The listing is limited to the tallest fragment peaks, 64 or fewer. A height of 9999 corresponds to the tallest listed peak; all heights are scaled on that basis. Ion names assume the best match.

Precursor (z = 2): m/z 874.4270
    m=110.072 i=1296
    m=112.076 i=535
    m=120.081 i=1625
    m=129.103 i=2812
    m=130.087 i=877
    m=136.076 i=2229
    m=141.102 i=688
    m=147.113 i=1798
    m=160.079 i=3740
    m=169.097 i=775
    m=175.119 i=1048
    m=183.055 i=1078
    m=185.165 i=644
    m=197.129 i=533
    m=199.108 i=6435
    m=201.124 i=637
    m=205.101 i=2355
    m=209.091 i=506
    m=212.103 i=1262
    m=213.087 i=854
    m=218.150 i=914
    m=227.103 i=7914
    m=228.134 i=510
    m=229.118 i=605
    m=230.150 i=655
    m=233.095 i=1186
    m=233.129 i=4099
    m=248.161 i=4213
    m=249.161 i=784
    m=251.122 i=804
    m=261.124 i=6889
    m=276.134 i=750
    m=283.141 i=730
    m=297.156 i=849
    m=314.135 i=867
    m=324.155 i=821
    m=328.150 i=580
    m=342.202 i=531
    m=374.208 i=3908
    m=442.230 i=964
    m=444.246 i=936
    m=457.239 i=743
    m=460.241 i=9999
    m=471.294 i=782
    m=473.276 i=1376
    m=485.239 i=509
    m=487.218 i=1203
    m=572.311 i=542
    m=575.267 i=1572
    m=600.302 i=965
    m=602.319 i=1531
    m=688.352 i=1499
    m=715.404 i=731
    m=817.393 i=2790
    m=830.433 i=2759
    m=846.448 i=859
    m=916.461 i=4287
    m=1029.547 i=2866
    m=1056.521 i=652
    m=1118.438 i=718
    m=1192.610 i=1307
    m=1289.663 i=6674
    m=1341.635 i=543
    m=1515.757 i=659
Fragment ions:
y4	460.24
y11	1289.66
y8	916.46
y2	248.16
PYI internal	374.21
y9	1029.55
y1-H2O	129.10
y7	817.39
a2	205.10
immonium Y	136.08
y1	147.11
y5	575.27
PYIVE internal	602.32
y6	688.35
PYIV internal	473.28
y10	1192.61
PEPY internal	487.22
b2	233.10
PEPYI internal	600.30
y4-H2O	442.23
y1-NH3	130.09
PDT internal	314.14
PEP internal	324.16
PYIVEL internal	715.40
y13	1515.76
y2-H2O	230.15
TPE internal	328.15
IVE internal	342.20
Best candidate: MTPEPYIVELDPDTK
Posterior probability: 0.99
Modified residues: none; Elemental formula: C78H122N16O27S; Precursor error: +0.5 ppm; Source protein: EKC/KEOPS complex subunit Tprkb (LOC118264500, A0A9R0EGM5); Protein positions: 1-15; Organism: Spodoptera frugiperda; Neutral mass: 1746.839 Da; Order not fixed by the main ion series: M1-T2, P3-E4, P12-D13

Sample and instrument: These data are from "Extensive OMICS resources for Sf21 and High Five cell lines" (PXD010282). Organisms in this study: Spodoptera frugiperda and Trichoplusia ni. Sample details: strain: Sf21; material: cells; extract: tryptic peptides, high pH reversed-phase prefractionated; method: MaxQuant Andromeda peak list, HCD FTMS. Digestion protease: trypsin. Multiply charged fragments may be listed at their singly charged m/z, since the data were charge-deconvoluted.